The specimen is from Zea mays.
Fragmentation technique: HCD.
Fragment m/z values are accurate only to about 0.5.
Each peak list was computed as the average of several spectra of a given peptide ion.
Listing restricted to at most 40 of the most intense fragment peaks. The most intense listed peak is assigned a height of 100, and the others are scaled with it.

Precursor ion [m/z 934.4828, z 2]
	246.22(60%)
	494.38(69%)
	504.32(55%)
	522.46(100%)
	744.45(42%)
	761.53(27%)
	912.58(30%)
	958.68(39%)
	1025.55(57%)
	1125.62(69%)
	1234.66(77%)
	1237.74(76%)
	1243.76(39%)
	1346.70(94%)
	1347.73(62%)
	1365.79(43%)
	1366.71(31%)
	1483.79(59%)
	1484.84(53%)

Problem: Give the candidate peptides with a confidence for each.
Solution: GTLLHLC(cam)DDVIQQEVK (confidence 99%)

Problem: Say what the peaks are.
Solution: 522.46 (b5); 1346.70 (y11); 1237.74 (b11); 494.38 (a5); 1347.73 (y11 13C); 246.22 (y2); 1483.79 (y12); 1025.55 (b9); 504.32 (b5-H2O); 1484.84 (y12 13C); 1365.79 (b12); 744.45 (y6); 958.68 (y8); 1366.71 (b12 13C)

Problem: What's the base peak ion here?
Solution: For m/z 522.46, the assignment is b5: the first 5 residues (GTLLH), charge 1+.